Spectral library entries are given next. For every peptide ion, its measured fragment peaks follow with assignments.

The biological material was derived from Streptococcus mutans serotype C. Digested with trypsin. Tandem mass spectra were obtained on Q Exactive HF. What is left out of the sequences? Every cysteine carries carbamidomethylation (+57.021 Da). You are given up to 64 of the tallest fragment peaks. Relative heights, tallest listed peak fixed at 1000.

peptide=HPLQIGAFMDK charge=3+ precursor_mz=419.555
101.071 [424] <immonium Q>
104.053 [98] <immonium M>
110.072 [173] <immonium H>
119.050 [97]
120.081 [1000] <immonium F>
129.103 [755] <y1-18>
130.087 [336] <y1-17>
136.076 [704]
143.117 [144]
147.113 [449] <y1>
149.023 [930]
175.118 [136]
182.023 [90]
217.726 [575]
235.118 [590] <b2>
262.138 [616] <y2>
303.676 [387]
330.192 [731] <b3-18>
339.204 [116] <int PLQ>
347.217 [105]
348.202 [340] <b3>
365.230 [137]
393.179 [421] <y3>
458.251 [332] <b4-18>
476.261 [948] <b4>
519.253 [152]
522.198 [127]
540.250 [351] <y4>
668.307 [453] <y6>
Match probability: 99%

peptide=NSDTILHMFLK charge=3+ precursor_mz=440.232
102.055 [88]
110.072 [493] <immonium H>
120.081 [742] <immonium F>
129.102 [1000] <y1-18>
130.086 [576] <y1-17>
136.075 [555]
147.113 [755] <y1>
157.061 [320]
175.119 [133]
187.144 [269] <int TI-28>
201.123 [85]
215.139 [89] <int TI>
218.150 [145]
253.048 [109]
260.197 [121] <y2>
279.117 [94] <int MF>
303.673 [695]
338.185 [265] <y5^2>
364.059 [85]
394.727 [131] <y6^2>
407.267 [283] <y3>
529.259 [132] <int LHMF>
538.305 [394] <y4>
675.365 [332] <y5>
788.441 [297] <y6>
Match probability: 99%

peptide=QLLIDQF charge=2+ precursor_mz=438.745
70.066 [65]
72.081 [176]
84.045 [293] <immonium Q-17>
84.081 [71]
86.097 [1000] <immonium L/I>
101.071 [83] <a1>
120.081 [546] <immonium F>
129.103 [63]
136.076 [219]
166.086 [266] <y1>
196.144 [59]
197.129 [130]
199.180 [78] <int LL-28>
214.155 [154] <a2>
224.139 [78] <b2-18>
227.176 [52] <int LL>
231.113 [40]
242.150 [145] <b2>
244.093 [43] <int DQ>
277.118 [52] <y2-17>
303.672 [354]
337.222 [75] <b3-18>
355.233 [208] <b3>
698.999 [45]
Match probability: 85%

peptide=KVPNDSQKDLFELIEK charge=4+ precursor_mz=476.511
136.076 [97]
141.103 [55]
147.113 [857] <y1>
159.113 [276]
181.135 [64]
183.150 [212]
185.166 [53]
187.108 [61]
187.144 [56]
197.129 [62] <int VP>
199.180 [356] <int LI-28>
201.123 [218]
210.160 [67] <b2-18>
212.103 [234] <int PN>
215.139 [669] <int EL-28>
227.175 [85] <int LI>
228.171 [364] <b2>
233.166 [80]
240.134 [325]
241.118 [54]
243.134 [529] <int EL>
251.666 [54] <y4^2>
258.145 [1000] <y2-18>
276.155 [823] <y2>
277.120 [74] <int FE>
303.686 [375]
317.218 [176]
327.131 [216] <int PND>
356.218 [76] <int ELI>
389.239 [672] <y3>
414.161 [57] <int PNDS>
449.716 [96]
468.240 [52]
502.324 [685] <y4>
506.755 [248] <b9^2>
542.220 [92] <int PNDSQ>
549.303 [83]
554.293 [202] <b5>
559.337 [67]
563.299 [253] <b10^2>
592.856 [377]
613.358 [318] <y5-18>
614.352 [163]
626.359 [93]
631.365 [549] <y5>
648.367 [60]
657.373 [286]
670.311 [78] <int PNDSQK>
729.426 [69]
767.336 [216]
768.327 [74]
769.399 [55]
778.429 [68] <y6>
785.341 [248]
868.490 [96]
870.425 [65]
881.402 [72]
898.423 [560]
925.504 [163]
1010.602 [61]
1045.484 [161]
1054.559 [71]
Match probability: 99%